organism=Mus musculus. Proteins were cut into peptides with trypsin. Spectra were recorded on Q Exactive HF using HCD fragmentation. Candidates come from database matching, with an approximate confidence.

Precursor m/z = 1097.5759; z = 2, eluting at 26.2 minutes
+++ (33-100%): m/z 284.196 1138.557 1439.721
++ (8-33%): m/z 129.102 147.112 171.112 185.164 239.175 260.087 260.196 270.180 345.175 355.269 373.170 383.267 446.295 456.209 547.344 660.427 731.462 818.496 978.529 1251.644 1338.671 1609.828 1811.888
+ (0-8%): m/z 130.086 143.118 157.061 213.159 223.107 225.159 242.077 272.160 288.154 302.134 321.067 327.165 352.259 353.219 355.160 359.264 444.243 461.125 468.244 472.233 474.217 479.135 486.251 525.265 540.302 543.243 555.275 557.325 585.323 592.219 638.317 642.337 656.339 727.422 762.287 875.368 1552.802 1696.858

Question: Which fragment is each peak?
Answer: {"147.112": "y1+ +K", "260.196": "y2+ +L", "359.264": "y3+ +V", "446.295": "y4+ +S", "547.344": "y5+ +T", "660.427": "y6+ +L", "731.462": "y7+ +A", "818.496": "y8+ +S", "978.529": "y9+ +C(cam)", "1138.557": "y10+ +C(cam)", "1251.644": "y11+ +I", "1338.671": "y12+ +S", "1439.721": "y13+ +T", "1552.802": "y14+ +L", "1609.828": "y15+ +G", "1696.858": "y16+ +S", "1811.888": "y17+ +N(deam)", "171.112": "b2+ +LG", "284.196": "b3+ +L", "383.267": "b4+ +V", "585.323": "b6+ +N(deam)S", "129.102": "y1-H2O+", "130.086": "y1-NH3+", "143.118": "a2+", "355.269": "a4+", "557.325": "a6+", "185.164": "internal-LV-CO", "213.159": "internal-LV", "242.077": "internal-N(deam)SG-H2O", "260.087": "internal-N(deam)SG", "270.180": "internal-GLV", "272.160": "internal-GLT", "288.154": "internal-TSV", "302.134": "internal-VN(deam)S", "321.067": "internal-C(cam)C(cam)", "373.170": "internal-N(deam)SGL", "479.135": "internal-C(cam)C(cam)SA"}

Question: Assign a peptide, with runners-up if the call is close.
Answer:
1) LGLVN(deam)SGLTSIC(cam)C(cam)SALTSVLK (near certain)